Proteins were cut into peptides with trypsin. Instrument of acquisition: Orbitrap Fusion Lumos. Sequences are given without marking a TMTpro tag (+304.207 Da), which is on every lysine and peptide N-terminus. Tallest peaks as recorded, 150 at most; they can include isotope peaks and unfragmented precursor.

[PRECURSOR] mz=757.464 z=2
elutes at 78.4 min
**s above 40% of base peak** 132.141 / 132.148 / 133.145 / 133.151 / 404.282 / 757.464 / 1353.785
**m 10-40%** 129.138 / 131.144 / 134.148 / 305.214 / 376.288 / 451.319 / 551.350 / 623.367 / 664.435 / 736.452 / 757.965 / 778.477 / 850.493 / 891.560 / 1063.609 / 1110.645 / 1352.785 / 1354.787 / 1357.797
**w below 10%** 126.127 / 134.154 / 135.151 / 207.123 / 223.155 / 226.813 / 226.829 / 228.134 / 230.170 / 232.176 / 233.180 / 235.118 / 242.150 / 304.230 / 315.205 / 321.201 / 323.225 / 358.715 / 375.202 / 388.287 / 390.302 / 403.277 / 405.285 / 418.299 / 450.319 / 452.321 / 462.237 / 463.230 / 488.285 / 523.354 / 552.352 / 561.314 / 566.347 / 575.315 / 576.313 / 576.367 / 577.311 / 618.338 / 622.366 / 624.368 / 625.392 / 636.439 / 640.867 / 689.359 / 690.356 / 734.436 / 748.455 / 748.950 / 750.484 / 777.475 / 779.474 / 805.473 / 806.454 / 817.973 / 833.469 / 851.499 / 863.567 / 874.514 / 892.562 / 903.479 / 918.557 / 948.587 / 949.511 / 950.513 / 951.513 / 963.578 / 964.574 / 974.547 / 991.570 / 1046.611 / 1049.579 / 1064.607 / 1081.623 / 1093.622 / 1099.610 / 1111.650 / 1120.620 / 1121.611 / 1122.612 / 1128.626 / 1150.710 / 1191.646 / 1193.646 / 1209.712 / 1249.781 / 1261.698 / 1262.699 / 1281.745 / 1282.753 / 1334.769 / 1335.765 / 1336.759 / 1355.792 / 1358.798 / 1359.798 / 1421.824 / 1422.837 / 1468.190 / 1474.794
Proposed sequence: VFLNIGDK (prob. 99%)
Elemental formula: C58[13C]14H118N12[15N]4O18
Calculated mass: 1512.9161 Da
Share of listed intensity explained: 74%
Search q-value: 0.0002
Observed mass: 1512.913 Da
Order not shown by the fragments: none
Annotated peaks:
tag reporter 126.127
tag reporter 129.138
tag reporter 131.144
tag reporter 132.141
tag reporter 132.148
tag reporter 133.145
tag reporter 133.151
tag reporter 134.148
tag reporter 134.154
tag reporter 135.151
int. LN 228.134
intact tag 305.214
int. FLN 375.202
a1 376.288
b1 404.282
b1 isotope 405.285
y1 451.319
y1 isotope 452.321
int. FLNI 488.285
a2 523.354
b2 551.350
b2 isotope 552.352
y2 566.347
y3 623.367
y3 isotope 624.368
a3 636.439
b3 664.435
y4 736.452
precursor-H2O 2+ 748.455
precursor-NH3 2+ 748.950
a4 750.484
precursor 2+ 757.464
precursor 2+ isotope 757.965
b4 778.477
b4 isotope 779.474
y5-NH3 833.469
y5 850.493
y5 isotope 851.499
a5 863.567
b5 891.560
b5 isotope 892.562
b6 948.587
y6 963.578
y6 isotope 964.574
b7 1063.609
b7 isotope 1064.607
y7-NH3 1093.622
y7 1110.645
y7 isotope 1111.650